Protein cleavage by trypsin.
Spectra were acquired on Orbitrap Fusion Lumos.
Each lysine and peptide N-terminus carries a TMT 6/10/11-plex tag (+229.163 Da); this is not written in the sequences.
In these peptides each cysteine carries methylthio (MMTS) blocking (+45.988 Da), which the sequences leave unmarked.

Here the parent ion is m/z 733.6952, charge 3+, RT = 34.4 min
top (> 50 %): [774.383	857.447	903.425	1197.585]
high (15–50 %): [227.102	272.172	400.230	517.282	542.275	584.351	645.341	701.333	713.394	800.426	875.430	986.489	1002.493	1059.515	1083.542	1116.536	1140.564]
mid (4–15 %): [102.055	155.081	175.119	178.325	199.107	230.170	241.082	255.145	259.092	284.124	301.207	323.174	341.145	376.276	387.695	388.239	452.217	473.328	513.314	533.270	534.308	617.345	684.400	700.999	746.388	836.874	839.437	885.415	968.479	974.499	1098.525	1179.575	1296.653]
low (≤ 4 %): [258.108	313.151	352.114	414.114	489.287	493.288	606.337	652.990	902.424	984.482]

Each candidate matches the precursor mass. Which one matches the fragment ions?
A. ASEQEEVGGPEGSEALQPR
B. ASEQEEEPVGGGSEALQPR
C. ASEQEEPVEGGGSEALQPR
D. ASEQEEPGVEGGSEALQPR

The answer is A. Looking at matched b and y ions, we get 23 for A, 15 for B, 15 for C and 15 for D.

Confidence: 0.99
Fragment ions: 903.43: b6, 857.45: y8, 1197.59: y12, 774.38: b5, 1083.54: y10, 1116.54: b9, 272.17: y2, 645.34: b4, 1002.49: b7, 1059.52: b8, 986.49: y9, 517.28: b3, 542.28: y10^2, 800.43: y7, 584.35: y5, 1140.56: y11, 875.43: a6, 227.10: PE internal, 400.23: y3, 713.39: y6, 199.11: PE-CO internal, 284.12: GPE internal, 230.17: intact tag, 513.31: y4, 102.06: imm. E, 241.08: EE-H2O internal, 968.48: y9-H2O, 746.39: a5, 1296.65: y13, 255.15: y2-NH3, 175.12: y1, 388.24: b2, 259.09: EE internal, 155.08: GP internal, 974.50: a7, 301.21: b1, 533.27: y10-H2O^2, 617.35: a4, 1179.58: y12-H2O, 885.42: b6-H2O, 341.15: GGPE internal, 1098.53: b9-H2O, 839.44: y8-H2O, 984.48: b7-H2O, 489.29: a3, 258.11: EQ internal